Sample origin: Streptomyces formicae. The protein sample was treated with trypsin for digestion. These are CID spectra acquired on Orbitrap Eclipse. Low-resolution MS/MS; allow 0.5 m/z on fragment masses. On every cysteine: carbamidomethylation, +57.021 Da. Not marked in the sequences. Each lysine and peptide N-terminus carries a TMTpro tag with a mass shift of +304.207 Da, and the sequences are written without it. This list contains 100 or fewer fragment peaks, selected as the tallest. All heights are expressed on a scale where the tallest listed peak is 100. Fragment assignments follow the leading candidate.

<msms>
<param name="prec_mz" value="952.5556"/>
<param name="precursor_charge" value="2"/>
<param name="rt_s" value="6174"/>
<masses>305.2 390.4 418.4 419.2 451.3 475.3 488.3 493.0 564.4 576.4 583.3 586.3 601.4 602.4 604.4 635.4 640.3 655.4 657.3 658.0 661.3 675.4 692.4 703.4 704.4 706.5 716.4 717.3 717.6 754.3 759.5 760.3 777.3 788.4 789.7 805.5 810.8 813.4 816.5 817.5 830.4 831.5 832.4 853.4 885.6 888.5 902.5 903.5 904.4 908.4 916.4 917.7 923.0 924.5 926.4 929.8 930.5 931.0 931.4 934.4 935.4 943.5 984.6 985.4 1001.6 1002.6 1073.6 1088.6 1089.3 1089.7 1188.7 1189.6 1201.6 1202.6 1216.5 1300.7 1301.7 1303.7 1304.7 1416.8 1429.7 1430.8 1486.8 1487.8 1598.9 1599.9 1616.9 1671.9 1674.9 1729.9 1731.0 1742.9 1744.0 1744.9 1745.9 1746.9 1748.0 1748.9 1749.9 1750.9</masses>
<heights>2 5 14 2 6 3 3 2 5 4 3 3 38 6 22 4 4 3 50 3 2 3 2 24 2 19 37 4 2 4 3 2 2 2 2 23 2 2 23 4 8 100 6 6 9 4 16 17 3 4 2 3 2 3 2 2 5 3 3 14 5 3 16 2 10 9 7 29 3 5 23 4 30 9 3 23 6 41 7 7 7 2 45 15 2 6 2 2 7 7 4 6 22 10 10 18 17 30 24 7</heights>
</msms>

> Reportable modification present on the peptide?
Negative.

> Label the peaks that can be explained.
390.4 = a1, 418.4 = b1, 419.2 = b1+i, 475.3 = b2, 488.3 = y4, 576.4 = a3, 583.3 = y5-18, 586.3 = b3-18, 601.4 = y5, 602.4 = y5+i, 604.4 = b3, 675.4 = a4, 703.4 = b4, 704.4 = b4+i, 706.5 = y13-18(2+), 716.4 = y6, 717.3 = y6+i, 813.4 = y7-18, 816.5 = b5, 817.5 = b5+i, 831.5 = y7, 832.4 = y7+i, 885.6 = b6-18, 902.5 = y8, 903.5 = b6, 904.4 = b6+i, 984.6 = b7-18, 985.4 = b7-18+i, 1001.6 = y9, 1002.6 = b7, 1073.6 = b8, 1088.6 = y10, 1188.7 = b9, 1189.6 = b9+i, 1201.6 = y11, 1202.6 = y11+i, 1300.7 = y12, 1301.7 = y12+i, 1303.7 = b10, 1304.7 = b10+i, 1416.8 = b11, 1429.7 = y13, 1430.8 = y13+i, 1486.8 = y14, 1487.8 = y14+i, 1598.9 = b13-18, 1616.9 = b13, 1729.9 = b14, 1731.0 = b14+i

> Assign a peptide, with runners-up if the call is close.
LGEVLSVADDITVIR
Match probability: 99%
Lower-ranked matches: nothing close